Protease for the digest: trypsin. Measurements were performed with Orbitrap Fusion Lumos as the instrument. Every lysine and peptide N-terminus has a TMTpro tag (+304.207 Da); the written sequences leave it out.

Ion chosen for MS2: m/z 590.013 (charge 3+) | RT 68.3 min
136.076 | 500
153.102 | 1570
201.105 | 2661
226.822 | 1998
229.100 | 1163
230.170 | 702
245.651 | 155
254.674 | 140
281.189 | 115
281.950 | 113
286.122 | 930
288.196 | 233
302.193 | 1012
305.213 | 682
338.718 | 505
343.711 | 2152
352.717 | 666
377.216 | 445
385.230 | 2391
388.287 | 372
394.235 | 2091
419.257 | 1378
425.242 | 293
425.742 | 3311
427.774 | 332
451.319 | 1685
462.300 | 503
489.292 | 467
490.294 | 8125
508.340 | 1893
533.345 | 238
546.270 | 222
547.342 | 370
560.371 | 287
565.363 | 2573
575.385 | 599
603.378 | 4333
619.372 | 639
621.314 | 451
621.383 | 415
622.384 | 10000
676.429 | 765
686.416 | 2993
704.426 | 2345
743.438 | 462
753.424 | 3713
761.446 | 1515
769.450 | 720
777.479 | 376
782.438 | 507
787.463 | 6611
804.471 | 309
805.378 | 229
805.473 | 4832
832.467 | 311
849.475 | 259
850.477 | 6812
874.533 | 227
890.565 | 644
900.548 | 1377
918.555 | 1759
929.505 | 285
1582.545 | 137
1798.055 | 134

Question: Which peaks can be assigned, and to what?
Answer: 201.105 internal PM-CO, 229.100 internal PM, 254.674 y(2) 2+, 286.122 internal PMG, 305.213 tag ion, 377.216 y(5) 2+, 419.257 b(1), 425.742 y(6) 2+, 451.319 y(1), 462.300 a(2), 490.294 b(2), 508.340 y(2), 565.363 y(3), 575.385 a(3), 603.378 b(3), 622.384 y(4), 676.429 a(4), 686.416 b(4)-H2O, 704.426 b(4), 753.424 y(5), 777.479 a(5), 787.463 b(5)-H2O, 805.473 b(5), 850.477 y(6), 890.565 a(6), 900.548 b(6)-H2O, 918.555 b(6)

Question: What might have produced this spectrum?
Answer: NALTTLPMGGGK
Certainty: 99%
Also possible: none